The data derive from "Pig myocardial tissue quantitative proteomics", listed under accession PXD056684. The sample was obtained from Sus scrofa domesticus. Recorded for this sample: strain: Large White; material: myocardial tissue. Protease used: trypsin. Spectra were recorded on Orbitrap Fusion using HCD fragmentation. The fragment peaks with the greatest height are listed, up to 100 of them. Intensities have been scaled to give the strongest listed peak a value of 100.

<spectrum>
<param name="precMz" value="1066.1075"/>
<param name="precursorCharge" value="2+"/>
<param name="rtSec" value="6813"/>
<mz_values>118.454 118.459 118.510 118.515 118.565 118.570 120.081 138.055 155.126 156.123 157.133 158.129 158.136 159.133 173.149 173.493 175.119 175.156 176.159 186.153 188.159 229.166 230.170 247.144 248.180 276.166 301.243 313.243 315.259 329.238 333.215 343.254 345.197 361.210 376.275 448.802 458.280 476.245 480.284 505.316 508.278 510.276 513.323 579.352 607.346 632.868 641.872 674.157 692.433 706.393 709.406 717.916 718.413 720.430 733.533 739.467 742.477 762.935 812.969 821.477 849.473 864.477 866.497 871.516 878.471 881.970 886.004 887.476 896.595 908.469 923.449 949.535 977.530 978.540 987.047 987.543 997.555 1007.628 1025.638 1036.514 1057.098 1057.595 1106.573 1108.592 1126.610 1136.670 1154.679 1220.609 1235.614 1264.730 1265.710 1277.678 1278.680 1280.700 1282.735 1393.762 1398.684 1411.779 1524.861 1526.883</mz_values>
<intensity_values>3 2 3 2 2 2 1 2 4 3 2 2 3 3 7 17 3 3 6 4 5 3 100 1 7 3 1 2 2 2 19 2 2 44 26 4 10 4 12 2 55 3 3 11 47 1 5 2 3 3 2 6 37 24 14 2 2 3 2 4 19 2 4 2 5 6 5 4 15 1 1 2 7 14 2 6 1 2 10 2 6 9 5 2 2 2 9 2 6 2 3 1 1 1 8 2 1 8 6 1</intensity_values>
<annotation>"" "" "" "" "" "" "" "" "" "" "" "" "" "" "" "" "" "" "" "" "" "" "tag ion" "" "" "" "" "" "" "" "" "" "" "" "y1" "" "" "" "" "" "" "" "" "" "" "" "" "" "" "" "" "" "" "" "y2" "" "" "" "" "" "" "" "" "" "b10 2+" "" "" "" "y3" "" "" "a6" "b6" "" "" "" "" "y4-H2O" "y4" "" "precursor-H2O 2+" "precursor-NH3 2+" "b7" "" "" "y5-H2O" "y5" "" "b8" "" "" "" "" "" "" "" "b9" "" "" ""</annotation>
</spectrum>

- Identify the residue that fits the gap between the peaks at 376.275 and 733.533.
  The step is 357.258; lysine (K) with a TMT 6/10/11-plex tag has residue mass 357.258 and matches it.

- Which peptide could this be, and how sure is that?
  1. [+229.1629]-TLIPC[+57.0215]YEEYK[+229.1629]K[+229.1629], probability 98%